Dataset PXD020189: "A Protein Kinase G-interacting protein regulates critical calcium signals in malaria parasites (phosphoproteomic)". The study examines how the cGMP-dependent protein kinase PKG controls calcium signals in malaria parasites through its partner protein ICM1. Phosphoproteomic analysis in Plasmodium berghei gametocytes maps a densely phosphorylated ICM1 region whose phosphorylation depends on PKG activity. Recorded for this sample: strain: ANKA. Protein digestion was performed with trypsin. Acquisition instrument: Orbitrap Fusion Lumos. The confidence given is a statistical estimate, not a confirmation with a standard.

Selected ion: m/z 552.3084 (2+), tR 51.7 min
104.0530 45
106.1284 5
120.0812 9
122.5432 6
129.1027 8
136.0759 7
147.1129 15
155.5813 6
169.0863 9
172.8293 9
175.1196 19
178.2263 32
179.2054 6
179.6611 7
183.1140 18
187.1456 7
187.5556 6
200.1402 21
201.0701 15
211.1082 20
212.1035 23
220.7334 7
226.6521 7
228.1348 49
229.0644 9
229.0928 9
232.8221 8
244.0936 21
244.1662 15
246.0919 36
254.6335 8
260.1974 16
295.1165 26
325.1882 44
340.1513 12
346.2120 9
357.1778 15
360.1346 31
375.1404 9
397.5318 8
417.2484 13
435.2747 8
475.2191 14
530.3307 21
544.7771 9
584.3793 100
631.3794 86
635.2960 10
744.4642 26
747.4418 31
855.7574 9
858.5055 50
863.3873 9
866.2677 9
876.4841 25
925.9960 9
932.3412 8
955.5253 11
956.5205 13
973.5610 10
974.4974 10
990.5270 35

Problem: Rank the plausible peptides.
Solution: INEYPNILK
Match confidence: confident

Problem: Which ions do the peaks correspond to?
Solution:
* 129.1027 = y1-H2O+
* 136.0759 = Imm-Y
* 147.1129 = y1+
* 200.1402 = a2+
* 211.1082 = b2-NH3+
* 228.1348 = b2+
* 244.1662 = y4++
* 260.1974 = y2+
* 325.1882 = PNI internal
* 340.1513 = b3-NH3+
* 357.1778 = b3+
* 584.3793 = y5+
* 747.4418 = y6+
* 876.4841 = y7+
* 990.5270 = y8+
Apparently also in the isolation window: MNNITILER [z=2] - y1+ 175.1196, b2+ 246.0919, b3+ 360.1346, y3+ 417.2484, y4+ 530.3307, y5+ 631.3794, y6+ 744.4642, y7+ 858.5055